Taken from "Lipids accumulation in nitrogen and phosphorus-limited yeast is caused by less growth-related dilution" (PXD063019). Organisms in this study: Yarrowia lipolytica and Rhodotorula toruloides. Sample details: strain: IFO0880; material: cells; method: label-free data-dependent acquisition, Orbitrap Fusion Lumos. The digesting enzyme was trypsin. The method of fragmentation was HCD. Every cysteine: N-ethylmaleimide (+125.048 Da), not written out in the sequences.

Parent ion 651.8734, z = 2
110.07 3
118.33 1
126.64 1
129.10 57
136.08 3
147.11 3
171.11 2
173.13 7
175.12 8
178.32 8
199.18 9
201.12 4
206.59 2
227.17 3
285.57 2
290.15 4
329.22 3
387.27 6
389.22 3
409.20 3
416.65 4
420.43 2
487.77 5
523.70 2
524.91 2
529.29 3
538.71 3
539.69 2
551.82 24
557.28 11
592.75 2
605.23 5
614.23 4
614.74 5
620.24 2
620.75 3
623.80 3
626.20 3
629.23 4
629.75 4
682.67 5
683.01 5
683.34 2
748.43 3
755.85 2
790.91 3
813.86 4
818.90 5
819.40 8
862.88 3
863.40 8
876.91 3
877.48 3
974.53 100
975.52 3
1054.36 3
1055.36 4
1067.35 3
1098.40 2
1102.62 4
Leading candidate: SLKPEFVDVIR
Estimated confidence: very high
Next best: none in contention
Mods: none; Elemental formula: C60H99N15O17; Intensity explained: 41%; Observed mass: 1301.732 Da
Peak identities:
mz,ion
173.13,a2+
175.12,y1+
201.12,b2+
329.22,b3+
387.27,y3+
487.77,y8++
551.82,y9++
748.43,y6+
877.48,y7+
974.53,y8+
1102.62,y9+